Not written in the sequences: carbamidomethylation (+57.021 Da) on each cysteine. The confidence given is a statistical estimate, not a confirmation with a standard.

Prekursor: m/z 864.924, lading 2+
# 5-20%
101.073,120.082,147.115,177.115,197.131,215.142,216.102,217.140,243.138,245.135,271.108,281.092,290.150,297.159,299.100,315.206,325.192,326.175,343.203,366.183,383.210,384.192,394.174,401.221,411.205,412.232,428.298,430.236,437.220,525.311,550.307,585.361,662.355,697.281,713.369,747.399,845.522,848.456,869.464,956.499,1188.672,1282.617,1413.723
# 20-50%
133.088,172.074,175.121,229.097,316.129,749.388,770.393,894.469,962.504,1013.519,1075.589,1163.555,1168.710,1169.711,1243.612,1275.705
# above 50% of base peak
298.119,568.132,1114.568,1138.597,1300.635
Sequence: NGGSIGETGSVGYLFDR
Conf.: 99%
Not ruled out: none in contention
Intensity explained: 46%; Bonds covered: 15 of 16; From protein: Probable transcriptional regulatory protein CKN69_12720 (CKN69_12720, A0A5F0MD44); Residues: 120-136; Species: Carnobacterium divergens; Neutral mass: 1727.833 Da; Stretches of unproven order: N1-G2
Matched peaks: [(175.121, "y1"), (290.150, "y2"), (437.220, "y3"), (550.307, "y4"), (713.369, "y5"), (770.393, "y6"), (869.464, "y7"), (956.499, "y8"), (1013.519, "y9"), (1114.568, "y10"), (1243.612, "y11"), (1300.635, "y12"), (1413.723, "y13"), (172.074, "b2"), (229.097, "b3"), (316.129, "b4"), (1282.617, "y12-H2O"), (298.119, "b4-H2O"), (299.100, "b4-NH3"), (411.205, "b5-H2O"), (120.082, "immonium F")]

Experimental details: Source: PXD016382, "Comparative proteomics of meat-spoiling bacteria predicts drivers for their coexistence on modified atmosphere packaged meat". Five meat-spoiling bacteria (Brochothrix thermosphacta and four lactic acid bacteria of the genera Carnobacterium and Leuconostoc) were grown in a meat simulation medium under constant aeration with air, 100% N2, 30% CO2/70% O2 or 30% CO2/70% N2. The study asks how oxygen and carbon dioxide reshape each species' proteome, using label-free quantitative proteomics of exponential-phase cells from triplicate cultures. Sample details: material: bacterial cells; medium: meat simulation medium; time: exponential growth phase. Protein cleavage by trypsin. The fragmentation method was HCD, and the measurements were made on Q Exactive HF-X.